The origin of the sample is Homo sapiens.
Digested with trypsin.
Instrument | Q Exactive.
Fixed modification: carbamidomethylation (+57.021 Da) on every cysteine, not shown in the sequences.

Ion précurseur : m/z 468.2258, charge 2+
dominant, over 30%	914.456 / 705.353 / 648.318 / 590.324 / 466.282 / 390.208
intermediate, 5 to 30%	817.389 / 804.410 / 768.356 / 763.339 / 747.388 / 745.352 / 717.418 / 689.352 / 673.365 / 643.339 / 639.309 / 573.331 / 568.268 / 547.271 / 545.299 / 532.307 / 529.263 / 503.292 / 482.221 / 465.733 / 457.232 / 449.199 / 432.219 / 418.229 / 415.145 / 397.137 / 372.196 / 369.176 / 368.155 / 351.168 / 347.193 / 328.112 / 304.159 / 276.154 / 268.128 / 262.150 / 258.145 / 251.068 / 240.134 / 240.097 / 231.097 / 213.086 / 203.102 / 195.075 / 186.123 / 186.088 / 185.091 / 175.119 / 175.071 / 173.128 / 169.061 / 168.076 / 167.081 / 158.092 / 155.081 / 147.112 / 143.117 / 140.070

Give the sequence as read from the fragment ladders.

Taking the precursor at m/z 468.2258 with its charge of 2+, we get a neutral mass of 934.437 Da.

y series, read from the C-terminus, beginning at water plus a proton (19.018):
y1 175.119: +156.101 = R
y2 262.150: +87.031 = S
y3 390.208: +128.058 = Q
y4 503.292: +113.084 = L/I
y5 590.324: +87.032 = S
y6 705.353: +115.029 = D
The last y ion falls 230.09 short of MH+, which corresponds to possibly E + T, or M + V (order not shown)

What the steps support is <gap 230.09>DSLQSR; they leave the rest open. L stands for leucine or isoleucine, which have the same mass.

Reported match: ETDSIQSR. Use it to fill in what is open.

The gap of 230.09 is ET, calculated 230.090.
Total: 934.436 Da calculated, 934.437 Da from the precursor.

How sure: firm
Peak identities: 158.09 is y1-NH3+ | 175.12 is y1+ | 203.10 is a2+ | 213.09 is b2-H2O+ | 231.10 is b2+ | 262.15 is y2+ | 328.11 is b3-H2O+ | 372.20 is y3-H2O+ | 390.21 is y3+ | 415.15 is b4-H2O+ | 503.29 is y4+ | 590.32 is y5+ | 705.35 is y6+